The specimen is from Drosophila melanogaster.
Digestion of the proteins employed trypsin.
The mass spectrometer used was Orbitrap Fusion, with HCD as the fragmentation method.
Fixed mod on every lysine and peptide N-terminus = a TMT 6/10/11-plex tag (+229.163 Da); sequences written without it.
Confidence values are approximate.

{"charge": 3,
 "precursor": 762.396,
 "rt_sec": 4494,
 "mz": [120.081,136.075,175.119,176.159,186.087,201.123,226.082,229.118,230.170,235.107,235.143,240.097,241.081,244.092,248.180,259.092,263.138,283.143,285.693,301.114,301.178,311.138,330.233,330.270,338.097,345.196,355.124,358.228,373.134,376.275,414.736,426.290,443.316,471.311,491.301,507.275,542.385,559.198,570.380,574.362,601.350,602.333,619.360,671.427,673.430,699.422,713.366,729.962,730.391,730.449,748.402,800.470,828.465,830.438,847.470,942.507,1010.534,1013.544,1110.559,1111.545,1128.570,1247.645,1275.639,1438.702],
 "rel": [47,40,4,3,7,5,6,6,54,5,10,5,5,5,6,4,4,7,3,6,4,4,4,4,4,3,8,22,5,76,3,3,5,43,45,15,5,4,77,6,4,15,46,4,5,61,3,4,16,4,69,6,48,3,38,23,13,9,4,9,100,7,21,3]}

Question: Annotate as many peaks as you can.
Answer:
m/z 120.081: immonium F
m/z 136.075: immonium Y
m/z 186.087: int(NA)
m/z 201.123: int(VE-CO)
m/z 226.082: int(EN-H2O)
m/z 229.118: int(VE)
m/z 230.170: whole tag
m/z 235.143: int(YV-CO)
m/z 241.081: int(EE-H2O)
m/z 244.092: int(EN)
m/z 259.092: int(EE)
m/z 263.138: int(YV)
m/z 283.143: int(FY-CO)
m/z 301.114: int(NAD)
m/z 301.178: y3-H2O++
m/z 311.138: int(FY)
m/z 330.233: a1
m/z 355.124: int(EEN-H2O)
m/z 358.228: b1
m/z 373.134: int(EEN)
m/z 376.275: y1
m/z 443.316: a2
m/z 471.311: b2
m/z 491.301: y2
m/z 542.385: a3
m/z 570.380: b3
m/z 601.350: y3-H2O
m/z 602.333: y3-NH3
m/z 619.360: y3
m/z 671.427: a4
m/z 699.422: b4
m/z 730.391: y4-H2O
m/z 748.402: y4
m/z 800.470: a5
m/z 828.465: b5
m/z 830.438: y5-NH3
m/z 847.470: y5
m/z 942.507: b6
m/z 1010.534: y6
m/z 1013.544: b7
m/z 1110.559: b8-H2O
m/z 1111.545: b8-NH3
m/z 1128.570: b8
m/z 1247.645: a9
m/z 1275.639: b9
m/z 1438.702: b10

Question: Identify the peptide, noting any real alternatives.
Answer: QLVEENADFYVEQDK
Probability: 99%

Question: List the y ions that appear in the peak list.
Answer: y1, y2, y3, y4, y5 and y6.

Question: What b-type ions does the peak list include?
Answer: b1, b2, b3, b4, b5, b6, b7, b8, b9 and b10.

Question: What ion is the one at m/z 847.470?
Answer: What appears at m/z 847.470 is y5, namely the last 5 residues (VEQDK), charge 1+.